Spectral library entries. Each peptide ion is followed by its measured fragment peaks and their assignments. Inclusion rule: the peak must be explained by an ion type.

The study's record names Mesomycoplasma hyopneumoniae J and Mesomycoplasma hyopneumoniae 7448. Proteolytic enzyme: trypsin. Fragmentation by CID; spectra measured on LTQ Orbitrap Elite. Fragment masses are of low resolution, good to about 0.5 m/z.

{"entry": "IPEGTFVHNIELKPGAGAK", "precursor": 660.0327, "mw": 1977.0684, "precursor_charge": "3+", "ions": [[500.25, 5, "y6"], [501.27, 2, "y6+i"], [549.40, 3, "y11^2"], [616.61, 15, "y18-H2O^3"], [622.52, 100, "y18^3"], [628.48, 3, "y7"], [741.18, 7, "y14^2"], [820.23, 18, "y16^2"], [870.66, 5, "y9"], [871.58, 2, "y9+i"], [884.79, 15, "y17^2"], [933.36, 14, "y18^2"]]}
Match probability: 99%